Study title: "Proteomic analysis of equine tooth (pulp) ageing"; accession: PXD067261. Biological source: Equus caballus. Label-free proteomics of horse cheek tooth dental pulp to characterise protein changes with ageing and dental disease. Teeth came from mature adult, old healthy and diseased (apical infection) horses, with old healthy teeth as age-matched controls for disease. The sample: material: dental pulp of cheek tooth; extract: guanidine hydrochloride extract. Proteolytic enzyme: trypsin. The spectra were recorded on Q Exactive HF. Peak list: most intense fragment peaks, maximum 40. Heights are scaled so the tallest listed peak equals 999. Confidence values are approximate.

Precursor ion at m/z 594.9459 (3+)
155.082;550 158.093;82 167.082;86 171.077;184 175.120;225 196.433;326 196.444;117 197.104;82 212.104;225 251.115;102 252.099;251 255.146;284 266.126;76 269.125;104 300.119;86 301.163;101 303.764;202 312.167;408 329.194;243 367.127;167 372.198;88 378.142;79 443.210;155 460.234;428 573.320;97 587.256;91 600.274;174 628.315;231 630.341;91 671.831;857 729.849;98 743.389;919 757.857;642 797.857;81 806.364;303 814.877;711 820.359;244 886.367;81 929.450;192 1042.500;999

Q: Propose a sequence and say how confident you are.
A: GPNGDSGRP(+15.99)GEP(+15.99)GLMGPR (confidence 90%)

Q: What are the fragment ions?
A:
y1 +R: 175.120
y3 +GP: 329.194
y4 +M: 460.234
y5 +L: 573.320
y6 +G: 630.341
y7 +P(+15.99): 743.389
y7^2+: 372.198
y9 +GE: 929.450
y10 +P(+15.99): 1042.500
y12^2+ +GR: 628.315
y13^2+ +S: 671.831
y15^2+ +GD: 757.857
y16^2+ +N: 814.877
b2 +GP: 155.082
b3 +N: 269.125
y1-17: 158.093
y2-17: 255.146
y3-17: 312.167
y4-17: 443.210
y16-17^2+: 806.364
b3-18: 251.115
b3-17: 252.099
P(+15.99)G internal: 171.077
PN internal: 212.104
P(+15.99)GE internal: 300.119
SGR internal: 301.163